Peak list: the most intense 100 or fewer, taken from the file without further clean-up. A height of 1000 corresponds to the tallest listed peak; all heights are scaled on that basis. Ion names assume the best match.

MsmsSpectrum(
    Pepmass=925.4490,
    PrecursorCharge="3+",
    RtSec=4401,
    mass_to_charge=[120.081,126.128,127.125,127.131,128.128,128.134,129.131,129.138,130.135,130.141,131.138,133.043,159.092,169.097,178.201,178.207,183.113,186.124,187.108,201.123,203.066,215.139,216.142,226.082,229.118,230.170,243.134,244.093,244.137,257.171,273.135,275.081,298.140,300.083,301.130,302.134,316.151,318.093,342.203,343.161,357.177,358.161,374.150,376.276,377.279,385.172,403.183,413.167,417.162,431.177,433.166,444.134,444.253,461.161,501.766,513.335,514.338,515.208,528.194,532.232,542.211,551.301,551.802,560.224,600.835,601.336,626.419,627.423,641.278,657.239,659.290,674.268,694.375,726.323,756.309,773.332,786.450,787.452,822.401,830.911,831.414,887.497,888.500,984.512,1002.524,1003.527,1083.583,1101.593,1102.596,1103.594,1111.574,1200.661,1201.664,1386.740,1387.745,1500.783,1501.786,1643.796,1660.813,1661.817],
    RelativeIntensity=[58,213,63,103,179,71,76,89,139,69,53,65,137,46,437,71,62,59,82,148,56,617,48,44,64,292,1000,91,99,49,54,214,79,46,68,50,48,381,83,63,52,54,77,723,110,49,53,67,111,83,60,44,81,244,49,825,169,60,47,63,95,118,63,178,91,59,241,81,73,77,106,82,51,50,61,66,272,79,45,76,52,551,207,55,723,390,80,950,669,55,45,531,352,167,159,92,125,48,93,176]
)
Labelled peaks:
| m/z | ion |
|---|---|
| 376.276 | y1 |
| 513.335 | y2 |
| 257.171 | y2^2+ |
| 626.419 | y3 |
| 786.450 | y4 |
| 887.497 | y5 |
| 444.253 | y5^2+ |
| 1002.524 | y6 |
| 501.766 | y6^2+ |
| 1101.593 | y7 |
| 551.301 | y7^2+ |
| 1200.661 | y8 |
| 600.835 | y8^2+ |
| 1386.740 | y9 |
| 1500.783 | y10 |
| 1660.813 | y11 |
| 830.911 | y11^2+ |
| 243.134 | b2 |
| 342.203 | b3 |
| 659.290 | b6 |
| 984.512 | y6-18 |
| 1083.583 | y7-18 |
| 1643.796 | y11-17 |
| 822.401 | y11-17^2+ |
| 641.278 | b6-18 |
| 215.139 | a2 |
| 169.097 | internal-VS-18 |
| 187.108 | internal-VS |
| 201.123 | internal-EV-28 |
| 203.066 | internal-SD |
| 226.082 | internal-EN-18 |
| 229.118 | internal-EV |
| 244.093 | internal-EN |
| 273.135 | internal-NW-28 |
| 275.081 | internal-C[Carbamidomethyl]N |
| 298.140 | internal-EVS-18 |
| 300.083 | internal-SDD-18 |
| 301.130 | internal-NW |
| 302.134 | internal-VSD |
| 316.151 | internal-EVS |
| 318.093 | internal-SDD |
| 343.161 | internal-ENV |
| 357.177 | internal-LEN |
| 358.161 | internal-DLE |
| 374.150 | internal-NVC[Carbamidomethyl] |
| 417.162 | internal-VSDD |
| 431.177 | internal-EVSD |
| 461.161 | internal-C[Carbamidomethyl]NW |
| 133.043 | imm. C(cam) |
| 159.092 | imm. W |
| 230.170 | whole tag |
| 126.128 | tag reporter |
| 127.125 | tag reporter |
| 127.131 | tag reporter |
| 128.128 | tag reporter |
| 128.134 | tag reporter |
| 129.131 | tag reporter |
| 129.138 | tag reporter |
| 130.135 | tag reporter |
| 130.141 | tag reporter |
| 131.138 | tag reporter |
| 216.142 | a2 13C |
| 244.137 | b2 13C |
| 377.279 | y1 13C |
| 514.338 | y2 13C |
| 551.802 | y7^2+ 13C |
| 601.336 | y8^2+ 13C |
| 627.423 | y3 13C |
| 787.452 | y4 13C |
| 831.414 | y11^2+ 13C |
| 888.500 | y5 13C |
| 1003.527 | y6 13C |
| 1102.596 | y7 13C |
| 1103.594 | y7 13C2 |
| 1201.664 | y8 13C |
| 1387.745 | y9 13C |
| 1501.786 | y10 13C |
| 1661.817 | y11 13C |
Candidate: LEVSDDLENVC[Carbamidomethyl]NWVVDTC[Carbamidomethyl]LHK[TMT6plex] [confident, 99%]
Mods: carbamidomethylation on C11, carbamidomethylation on C18 and a TMT 6/10/11-plex tag on K21; Backbone bonds with an ion: 14 of 20; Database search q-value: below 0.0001; From protein: Protein phosphatase 1B (Ppm1b, P36993); Residues: 262-282; Organism: Mus musculus; Neutral mass: 2773.325 Da

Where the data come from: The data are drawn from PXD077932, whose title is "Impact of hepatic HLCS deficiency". Sample from Mus musculus. Recorded for this sample: run type: fraction series; material: liver; genotype: Hlcs floxed; time: 24 h fasted; tmt mix: eGFP-injected control and iCre-injected Hlcs liver knockout; fraction: 15. The proteins underwent trypsin digestion. Fragmentation was carried out by HCD, with Orbitrap Fusion Lumos as the instrument.